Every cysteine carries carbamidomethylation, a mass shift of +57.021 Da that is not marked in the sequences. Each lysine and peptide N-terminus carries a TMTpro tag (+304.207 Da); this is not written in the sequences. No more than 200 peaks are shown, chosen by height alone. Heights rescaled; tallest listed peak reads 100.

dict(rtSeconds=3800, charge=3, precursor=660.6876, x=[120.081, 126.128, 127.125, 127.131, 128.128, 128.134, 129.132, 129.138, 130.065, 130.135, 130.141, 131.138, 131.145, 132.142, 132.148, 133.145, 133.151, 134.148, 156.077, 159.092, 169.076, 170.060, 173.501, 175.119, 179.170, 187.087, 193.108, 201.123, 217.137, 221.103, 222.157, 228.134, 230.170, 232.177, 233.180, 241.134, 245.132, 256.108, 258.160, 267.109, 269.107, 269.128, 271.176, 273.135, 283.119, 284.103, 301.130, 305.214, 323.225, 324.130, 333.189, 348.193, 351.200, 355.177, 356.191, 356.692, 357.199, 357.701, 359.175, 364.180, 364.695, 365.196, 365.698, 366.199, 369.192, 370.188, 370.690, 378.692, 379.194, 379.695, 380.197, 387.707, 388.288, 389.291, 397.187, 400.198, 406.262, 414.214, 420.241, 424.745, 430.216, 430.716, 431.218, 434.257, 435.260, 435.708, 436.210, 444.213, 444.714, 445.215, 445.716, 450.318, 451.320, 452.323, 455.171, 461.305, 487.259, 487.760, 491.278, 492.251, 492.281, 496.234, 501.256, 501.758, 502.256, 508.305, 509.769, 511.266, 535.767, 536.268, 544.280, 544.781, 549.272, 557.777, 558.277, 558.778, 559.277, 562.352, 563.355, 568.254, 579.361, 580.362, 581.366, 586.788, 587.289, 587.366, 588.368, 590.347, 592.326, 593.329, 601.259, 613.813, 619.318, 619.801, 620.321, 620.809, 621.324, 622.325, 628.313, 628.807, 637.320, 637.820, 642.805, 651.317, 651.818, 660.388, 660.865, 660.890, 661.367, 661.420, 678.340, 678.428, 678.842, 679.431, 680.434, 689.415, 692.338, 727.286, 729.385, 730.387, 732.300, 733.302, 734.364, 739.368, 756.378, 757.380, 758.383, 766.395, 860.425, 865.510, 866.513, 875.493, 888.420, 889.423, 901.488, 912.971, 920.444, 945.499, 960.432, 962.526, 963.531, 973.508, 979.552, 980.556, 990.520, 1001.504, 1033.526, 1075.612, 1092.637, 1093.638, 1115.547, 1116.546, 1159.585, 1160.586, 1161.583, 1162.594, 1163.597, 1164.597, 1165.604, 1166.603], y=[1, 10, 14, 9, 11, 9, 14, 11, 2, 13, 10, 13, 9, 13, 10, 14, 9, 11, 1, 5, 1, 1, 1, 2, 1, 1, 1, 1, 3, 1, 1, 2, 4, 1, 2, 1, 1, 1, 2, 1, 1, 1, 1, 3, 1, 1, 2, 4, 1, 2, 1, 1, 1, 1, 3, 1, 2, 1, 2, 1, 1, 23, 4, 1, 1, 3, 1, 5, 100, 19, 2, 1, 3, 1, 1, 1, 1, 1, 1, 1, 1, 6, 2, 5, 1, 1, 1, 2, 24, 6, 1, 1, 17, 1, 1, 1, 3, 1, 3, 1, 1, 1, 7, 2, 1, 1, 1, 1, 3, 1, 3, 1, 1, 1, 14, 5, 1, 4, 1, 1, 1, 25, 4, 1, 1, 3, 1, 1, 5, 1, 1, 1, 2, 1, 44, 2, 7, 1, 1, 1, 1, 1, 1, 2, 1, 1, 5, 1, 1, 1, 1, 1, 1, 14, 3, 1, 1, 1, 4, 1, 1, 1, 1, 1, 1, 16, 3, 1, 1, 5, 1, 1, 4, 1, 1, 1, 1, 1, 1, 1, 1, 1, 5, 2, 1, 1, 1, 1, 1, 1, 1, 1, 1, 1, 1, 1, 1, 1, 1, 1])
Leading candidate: EGEHMINWVEK
Estimated confidence: firm
Close rivals: none
Modified residues: only the fixed ones | Calculated monoisotopic mass: 1979.0432 Da | Precursor mass error: -1.1 ppm | Precursor neutral mass: 1979.041 Da
Matched peaks: reporter (126.128), reporter (127.125), reporter (127.131), reporter (128.128), reporter (128.134), reporter (129.132), reporter (129.138), reporter (130.135), reporter (130.141), reporter (131.138), reporter (131.145), reporter (132.142), reporter (132.148), reporter (133.145), reporter (133.151), reporter (134.148), W immonium (159.092), int(MI-CO) (217.137), int(IN) (228.134), int(MI) (245.132), int(EH) (267.109), int(HM) (269.107), int(NW-CO) (273.135), int(NW) (301.130), intact tag (305.214), int(GEH) (324.130), int(MIN) (359.175), b4-H2O(2+) (370.188), b4-H2O(2+)+i (370.690), b4(2+) (379.194), b4(2+)+i (379.695), b4(2+)+2i (380.197), int(NWV) (400.198), a1 (406.262), int(INW) (414.214), y4-NH3(2+) (424.745), b1 (434.257), b1+i (435.260), b5-H2O(2+) (435.708), b5-H2O(2+)+i (436.210), b5(2+) (444.714), b5(2+)+i (445.215), b5(2+)+2i (445.716), y1 (451.320), y1+i (452.323), int(GEHM) (455.171), b2 (491.278), b6-H2O(2+) (492.251), b2+i (492.281), int(HMIN) (496.234), b6(2+) (501.256), b6(2+)+i (501.758), b6(2+)+2i (502.256), b7-H2O(2+) (549.272), b7(2+) (558.277), b7(2+)+i (558.778), b7(2+)+2i (559.277), y2-H2O (562.352), y2-H2O+i (563.355), y2 (580.362), y2+i (581.366), a3 (592.326), a3+i (593.329), b3 (620.321), b3+i (621.324), b3+2i (622.325), b8-NH3(2+) (642.805), b8(2+) (651.317), b8(2+)+i (651.818), y3-H2O (661.420), y3 (679.431), y3+i (680.434), b9-NH3(2+) (692.338), a4 (729.385), a4+i (730.387), b4-H2O (739.368), b4 (757.380), b4+i (758.383), a5 (860.425), y4 (865.510), y4+i (866.513), b5 (888.420), b5+i (889.423), y5-NH3 (962.526), y5-NH3+i (963.531), a6 (973.508), y5 (979.552), y5+i (980.556), b6 (1001.504), y6-NH3 (1075.612), y6 (1092.637), y6+i (1093.638), b7 (1115.547), b7+i (1116.546)
Likely interfering peptide: DQADWLLR [z=2] - y1 (175.119), y4 (587.366), b4 (734.364), y7 (901.488), b5 (920.444), b6 (1033.526)

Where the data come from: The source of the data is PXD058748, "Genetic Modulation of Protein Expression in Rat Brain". The sample originates from Rattus norvegicus. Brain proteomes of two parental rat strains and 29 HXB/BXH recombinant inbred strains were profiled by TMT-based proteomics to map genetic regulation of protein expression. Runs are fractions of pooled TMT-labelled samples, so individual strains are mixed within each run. The sample: material: whole brain. Peptides were produced with trypsin as the protease. For these measurements the instrument was Orbitrap Fusion and fragmentation was done by HCD.